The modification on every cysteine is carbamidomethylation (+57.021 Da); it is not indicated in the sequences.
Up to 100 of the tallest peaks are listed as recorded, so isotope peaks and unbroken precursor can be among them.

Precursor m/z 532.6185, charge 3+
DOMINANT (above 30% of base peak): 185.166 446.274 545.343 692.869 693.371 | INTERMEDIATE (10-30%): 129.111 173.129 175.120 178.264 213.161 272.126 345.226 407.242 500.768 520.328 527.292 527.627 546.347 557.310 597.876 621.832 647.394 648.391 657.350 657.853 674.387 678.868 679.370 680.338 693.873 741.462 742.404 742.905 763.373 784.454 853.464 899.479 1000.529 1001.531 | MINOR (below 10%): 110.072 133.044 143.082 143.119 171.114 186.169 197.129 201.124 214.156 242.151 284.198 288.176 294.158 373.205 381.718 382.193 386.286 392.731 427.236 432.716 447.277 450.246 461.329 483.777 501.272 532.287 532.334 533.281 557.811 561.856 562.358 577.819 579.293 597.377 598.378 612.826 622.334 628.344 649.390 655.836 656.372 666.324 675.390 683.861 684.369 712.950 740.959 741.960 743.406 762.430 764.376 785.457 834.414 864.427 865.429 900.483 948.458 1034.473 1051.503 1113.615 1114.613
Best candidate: GVHIIQNCEVTGIR [confident]
Modifications: only the fixed ones
Share of listed intensity explained: 21%
Organism: Rhizobium etli
Observed mass: 1594.834 Da
Assignments: 110.072: Imm-H | 133.044: Imm-C(cam) | 175.120: y1 | 294.158: b3 | 345.226: y3 | 373.205: b7-NH3 2+ | 381.718: b7 2+ | 407.242: b4 | 446.274: y4 | 447.277: y4 isotope | 520.328: b5 | 545.343: y5 | 546.347: y5 isotope | 656.372: y6-H2O | 674.387: y6 | 675.390: y6 isotope | 762.430: b7 | 834.414: y7 | 948.458: y8 | 1034.473: b9-NH3 | 1051.503: b9

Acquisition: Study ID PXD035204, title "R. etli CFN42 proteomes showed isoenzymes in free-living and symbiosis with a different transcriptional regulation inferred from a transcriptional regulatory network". The specimen is from Rhizobium etli CFN 42. Conditions of this sample: strain: CFN42; material: bacteroids from root nodules; setting: symbiosis with Phaseolus vulgaris; time: 18 days post-inoculation. Cleavage enzyme: trypsin. Instrument: LTQ, HCD.